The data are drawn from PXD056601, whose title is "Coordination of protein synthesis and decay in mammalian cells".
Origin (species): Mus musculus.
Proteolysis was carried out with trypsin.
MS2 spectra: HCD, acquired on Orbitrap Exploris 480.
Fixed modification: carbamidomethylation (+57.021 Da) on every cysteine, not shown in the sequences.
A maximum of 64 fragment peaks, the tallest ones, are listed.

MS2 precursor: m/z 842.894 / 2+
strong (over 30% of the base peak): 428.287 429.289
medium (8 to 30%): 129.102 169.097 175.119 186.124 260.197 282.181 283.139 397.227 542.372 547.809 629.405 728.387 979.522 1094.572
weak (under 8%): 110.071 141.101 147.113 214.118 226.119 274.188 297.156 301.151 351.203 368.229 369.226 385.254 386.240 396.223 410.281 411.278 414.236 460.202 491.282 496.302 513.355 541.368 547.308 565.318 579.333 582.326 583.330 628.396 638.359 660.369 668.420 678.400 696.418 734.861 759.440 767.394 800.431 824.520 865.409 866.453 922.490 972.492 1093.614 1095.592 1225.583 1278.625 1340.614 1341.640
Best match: TDKDMDGYVSGLEVR - 0.90
Modifications: none | Chemical formula: C70H113N19O27S | Explained intensity: 11% | Protein match: Epidermal growth factor receptor substrate 15 (Eps15, P42567) | Protein positions: 235-249 | Neutral mass: 1683.773 Da | Order not shown by the fragments: T1-D2, M5-D6, S10-E13
Interpreted peaks:
175.119 y1
274.188 y2
460.202 b4
660.369 y6
734.861 y13^2
759.440 y7
922.490 y8
979.522 y9
1225.583 y11
1340.614 y12